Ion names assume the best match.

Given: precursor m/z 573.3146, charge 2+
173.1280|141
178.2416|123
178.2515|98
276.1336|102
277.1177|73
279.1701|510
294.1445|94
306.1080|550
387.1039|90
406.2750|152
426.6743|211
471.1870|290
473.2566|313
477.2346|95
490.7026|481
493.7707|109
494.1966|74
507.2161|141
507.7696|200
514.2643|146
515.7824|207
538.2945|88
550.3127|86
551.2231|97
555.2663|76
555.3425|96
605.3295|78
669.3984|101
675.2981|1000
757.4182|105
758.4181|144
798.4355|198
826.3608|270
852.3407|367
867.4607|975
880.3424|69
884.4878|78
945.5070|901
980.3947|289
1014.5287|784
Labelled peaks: 173.1280 = a2; 277.1177 = int(FE); 279.1701 = y2; 473.2566 = y7^2; 477.2346 = b4; 507.7696 = b8^2; 605.3295 = b5; 669.3984 = y5; 798.4355 = y6; 867.4607 = b7; 945.5070 = y7; 1014.5287 = b8
Possible peptides: {"SLFEKYVFI": 0.99}
PTMs: none
Molecular formula: C58H84N10O14
Monoisotopic mass: 1144.6168 Da
Precursor mass error: -1.9 ppm
Share of listed intensity explained: 44%
Bonds covered: 6 of 8
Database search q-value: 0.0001
Protein match: TPR and ankyrin repeat-containing protein 1 (TRANK1, O15050)
Location: 165-173
Species: Homo sapiens
Neutral mass: 1144.615 Da

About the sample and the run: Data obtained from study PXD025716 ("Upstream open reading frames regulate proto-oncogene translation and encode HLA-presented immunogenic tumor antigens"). Organism: Homo sapiens. The sample: material: CD34-enriched hematopoietic progenitor cells from mobilized blood; clinical group: benign (no hematological malignancy); extract: HLA class I peptides (W6/32 immunoaffinity); method: nano-LC-MS/MS, Orbitrap Fusion Lumos, CID, positive. Was there a digestion step? No, the peptides were measured without protease treatment. Fragmentation: CID.